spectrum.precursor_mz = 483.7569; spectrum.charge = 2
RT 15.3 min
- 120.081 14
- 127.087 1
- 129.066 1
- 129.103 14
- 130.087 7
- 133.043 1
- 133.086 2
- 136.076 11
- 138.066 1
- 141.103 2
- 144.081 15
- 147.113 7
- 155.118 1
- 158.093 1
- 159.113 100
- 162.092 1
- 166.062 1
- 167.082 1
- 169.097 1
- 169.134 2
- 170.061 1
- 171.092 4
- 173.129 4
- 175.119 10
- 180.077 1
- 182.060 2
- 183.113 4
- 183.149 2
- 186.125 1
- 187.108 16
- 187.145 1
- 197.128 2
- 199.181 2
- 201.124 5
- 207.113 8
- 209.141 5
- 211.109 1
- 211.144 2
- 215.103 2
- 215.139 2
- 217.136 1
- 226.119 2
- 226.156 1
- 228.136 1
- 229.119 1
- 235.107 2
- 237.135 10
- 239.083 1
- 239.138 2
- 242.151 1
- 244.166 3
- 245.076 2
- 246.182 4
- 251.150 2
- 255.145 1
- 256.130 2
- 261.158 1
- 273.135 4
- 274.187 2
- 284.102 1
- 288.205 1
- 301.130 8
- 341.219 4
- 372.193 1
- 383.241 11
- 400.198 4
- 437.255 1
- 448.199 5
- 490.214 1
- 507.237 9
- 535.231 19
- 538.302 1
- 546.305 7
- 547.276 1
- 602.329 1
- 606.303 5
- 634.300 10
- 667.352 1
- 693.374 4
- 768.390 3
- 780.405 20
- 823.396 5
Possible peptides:
* SVSFYHVK (0.99)
Explained intensity: 66% | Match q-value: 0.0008 | Taxon: Homo sapiens | Measured neutral mass: 965.499 Da | Order not shown by the fragments: S1-V2
Matched peaks: 120.081 = imm F, 129.103 = y1-H2O, 130.087 = y1-NH3, 136.076 = imm Y, 147.113 = y1, 159.113 = a2, 169.097 = b2-H2O, 187.108 = b2, 207.113 = internal SF-CO, 209.141 = internal HV-CO, 235.107 = internal SF, 237.135 = internal HV, 246.182 = y2, 256.130 = b3-H2O, 273.135 = internal YH-CO, 301.130 = internal YH, 383.241 = y3, 400.198 = internal YHV, 448.199 = internal FYH, 535.231 = internal SFYH, 546.305 = y4, 693.374 = y5, 780.405 = y6

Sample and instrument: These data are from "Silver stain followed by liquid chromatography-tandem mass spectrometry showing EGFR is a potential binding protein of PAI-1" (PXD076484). This sample is of Homo sapiens origin. Sample conditions: strain: Panc-1; material: pancreatic ductal adenocarcinoma cells; treatment: pull-down with bait Flag-PAI-1; extract: anti-Flag immunoprecipitate. Proteolysis was carried out with trypsin. Data were collected with HCD fragmentation on Q Exactive Plus.